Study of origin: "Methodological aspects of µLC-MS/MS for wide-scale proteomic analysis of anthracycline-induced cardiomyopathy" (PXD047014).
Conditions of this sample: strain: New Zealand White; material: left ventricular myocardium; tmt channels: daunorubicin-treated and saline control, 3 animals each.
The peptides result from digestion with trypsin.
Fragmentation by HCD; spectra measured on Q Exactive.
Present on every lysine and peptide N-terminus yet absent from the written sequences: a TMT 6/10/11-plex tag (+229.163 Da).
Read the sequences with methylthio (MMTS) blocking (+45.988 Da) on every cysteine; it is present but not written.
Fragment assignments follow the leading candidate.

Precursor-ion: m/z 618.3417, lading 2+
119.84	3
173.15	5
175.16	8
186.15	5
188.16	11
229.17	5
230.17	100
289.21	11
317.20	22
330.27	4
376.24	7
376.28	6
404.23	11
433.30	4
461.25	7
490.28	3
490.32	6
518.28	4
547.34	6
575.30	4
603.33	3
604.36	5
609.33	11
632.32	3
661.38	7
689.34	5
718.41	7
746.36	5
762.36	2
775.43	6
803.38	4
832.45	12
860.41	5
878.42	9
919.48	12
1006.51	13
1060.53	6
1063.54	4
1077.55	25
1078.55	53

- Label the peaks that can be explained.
  230.17: cleaved tag, 289.21: a(1), 317.20: b(1), 376.24: a(2), 376.28: y(1), 404.23: b(2), 433.30: y(2), 461.25: b(3), 490.28: a(4), 490.32: y(3), 518.28: b(4), 547.34: y(4), 575.30: b(5), 604.36: y(5), 609.33: prec-H2O(2+), 632.32: b(6), 661.38: y(6), 689.34: b(7), 718.41: y(7), 746.36: b(8), 775.43: y(8), 803.38: b(9), 832.45: y(9), 860.41: b(10), 919.48: y(10)

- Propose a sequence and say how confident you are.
  SSGGGGGGGGK
Confidence: 99%

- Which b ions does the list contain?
  b1, b2, b3, b4, b5, b6, b7, b8, b9 and b10.